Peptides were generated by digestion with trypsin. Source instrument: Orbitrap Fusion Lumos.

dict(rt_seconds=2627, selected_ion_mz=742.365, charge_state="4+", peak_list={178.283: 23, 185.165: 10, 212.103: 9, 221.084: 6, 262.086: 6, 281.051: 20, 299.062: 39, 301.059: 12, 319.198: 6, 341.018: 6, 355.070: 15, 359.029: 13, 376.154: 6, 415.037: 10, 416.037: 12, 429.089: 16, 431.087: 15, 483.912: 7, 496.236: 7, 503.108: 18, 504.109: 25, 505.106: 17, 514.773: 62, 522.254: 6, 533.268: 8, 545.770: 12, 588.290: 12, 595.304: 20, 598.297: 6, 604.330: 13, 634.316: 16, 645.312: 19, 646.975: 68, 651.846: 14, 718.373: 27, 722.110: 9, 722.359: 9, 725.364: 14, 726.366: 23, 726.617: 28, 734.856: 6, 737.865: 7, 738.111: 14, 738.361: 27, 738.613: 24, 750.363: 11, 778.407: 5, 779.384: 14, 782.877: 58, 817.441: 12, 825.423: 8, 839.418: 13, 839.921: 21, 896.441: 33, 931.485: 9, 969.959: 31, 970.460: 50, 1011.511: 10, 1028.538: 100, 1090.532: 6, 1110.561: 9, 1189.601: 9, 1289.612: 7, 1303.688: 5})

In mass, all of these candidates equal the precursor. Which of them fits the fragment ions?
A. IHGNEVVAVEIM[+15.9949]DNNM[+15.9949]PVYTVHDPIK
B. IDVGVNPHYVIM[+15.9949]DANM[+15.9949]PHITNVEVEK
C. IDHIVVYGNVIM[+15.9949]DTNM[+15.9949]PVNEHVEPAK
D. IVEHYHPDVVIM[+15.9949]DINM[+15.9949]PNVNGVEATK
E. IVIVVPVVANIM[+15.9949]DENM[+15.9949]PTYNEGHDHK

D. b and y ion matches: 0 for A, 1 for B, 1 for C, 26 for D and 0 for E.

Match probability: 99%
Annotated peaks: 185.165 is a2, 212.103 is int PN, 262.086 is int NM[+15.9949], 319.198 is y3, 376.154 is int IM[+15.9949]D, 483.912 is b12+++, 496.236 is b8++, 514.773 is y10++, 522.254 is b13+++, 545.770 is b9++, 588.290 is y11++, 595.304 is b10++, 604.330 is y6, 645.312 is y12++, 646.975 is b16+++, 651.846 is b11++, 718.373 is y7, 725.364 is b12++, 726.366 is precursor-CH4SO++++, 726.617 is precursor-CH4SO++++ 13C, 737.865 is precursor-H2O++++, 738.111 is precursor-NH3++++, 738.361 is precursor-NH3++++ 13C, 738.613 is precursor-NH3++++ 13C2, 750.363 is b19+++, 779.384 is b6, 782.877 is b13++, 817.441 is y8, 839.418 is b14++, 839.921 is b14++ 13C, 896.441 is b15++, 931.485 is y9, 969.959 is b16++, 970.460 is b16++ 13C, 1011.511 is y10-NH3, 1028.538 is y10, 1090.532 is b9, 1189.601 is b10, 1289.612 is y12